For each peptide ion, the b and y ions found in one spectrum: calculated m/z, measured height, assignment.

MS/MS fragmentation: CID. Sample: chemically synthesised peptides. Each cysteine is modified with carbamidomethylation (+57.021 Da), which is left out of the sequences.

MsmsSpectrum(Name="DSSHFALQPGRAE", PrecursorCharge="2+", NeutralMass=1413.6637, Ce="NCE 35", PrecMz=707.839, ms2=[(203.07, 0.1, "b2"), (219.10, 0.2, "y2"), (290.10, 0.1, "b3"), (323.14, 0.1, "b6(2+)"), (329.17, 0.5, "y6(2+)"), (375.20, 1.5, "y3"), (421.23, 0.2, "y8(2+)"), (427.16, 10.5, "b4"), (432.22, 2.5, "y4"), (492.23, 0.3, "b9(2+)"), (494.76, 0.6, "y9(2+)"), (529.27, 100.0, "y5"), (563.29, 13.5, "y10(2+)"), (574.23, 22.1, "b5"), (598.79, 22.2, "b11(2+)"), (606.81, 7.9, "y11(2+)"), (634.31, 11.0, "b12(2+)"), (645.26, 23.0, "b6"), (650.33, 20.3, "y12(2+)"), (657.33, 30.2, "y6"), (758.35, 29.9, "b7"), (770.42, 31.5, "y7"), (841.45, 54.9, "y8"), (886.41, 56.2, "b8"), (983.46, 1.0, "b9"), (988.52, 36.5, "y9"), (1040.48, 0.9, "b10"), (1125.58, 1.8, "y10"), (1196.58, 0.2, "b11"), (1212.61, 0.4, "y11"), (1267.62, 0.3, "b12"), (1299.64, 0.1, "y12")])

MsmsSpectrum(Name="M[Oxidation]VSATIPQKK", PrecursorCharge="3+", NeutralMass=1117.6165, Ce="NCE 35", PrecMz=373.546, ms2=[(138.11, 0.9, "y2(2+)"), (147.11, 3.3, "y1"), (202.14, 2.3, "y3(2+)"), (247.11, 12.4, "b2"), (250.66, 58.3, "y4(2+)"), (275.21, 3.4, "y2"), (307.21, 11.9, "y5(2+)"), (334.14, 1.8, "b3"), (357.73, 16.5, "y6(2+)"), (393.25, 8.7, "y7(2+)"), (403.27, 2.2, "y3"), (405.18, 1.5, "b4"), (436.76, 100.0, "y8(2+)"), (486.30, 24.8, "y9(2+)"), (486.76, 24.8, "b9(2+)"), (500.32, 63.7, "y4"), (506.23, 22.4, "b5"), (613.40, 1.5, "y5"), (619.31, 2.6, "b6"), (714.45, 1.2, "y6"), (785.49, 0.1, "y7"), (844.42, 0.1, "b8")])

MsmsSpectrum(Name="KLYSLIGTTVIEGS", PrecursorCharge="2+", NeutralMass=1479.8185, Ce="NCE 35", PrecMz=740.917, ms2=[(242.19, 2.9, "b2"), (292.11, 10.3, "y3"), (388.24, 1.8, "b7(2+)"), (405.20, 19.8, "y4"), (405.25, 19.8, "b3"), (489.29, 2.7, "b9(2+)"), (492.28, 4.8, "b4"), (504.27, 7.1, "y5"), (538.82, 7.3, "b10(2+)"), (595.36, 13.0, "b11(2+)"), (605.31, 44.7, "y6"), (605.37, 44.7, "b5"), (659.88, 40.6, "b12(2+)"), (688.40, 25.2, "b13(2+)"), (706.36, 5.5, "y7"), (718.45, 100.0, "b6"), (763.38, 42.9, "y8"), (775.47, 7.8, "b7"), (876.47, 50.9, "y9"), (876.52, 50.9, "b8"), (977.57, 9.5, "b9"), (989.55, 5.9, "y10"), (1076.58, 48.6, "y11"), (1076.64, 48.6, "b10"), (1189.72, 58.9, "b11"), (1239.65, 3.2, "y12"), (1318.76, 7.5, "b12"), (1352.73, 0.4, "y13"), (1375.78, 0.5, "b13")])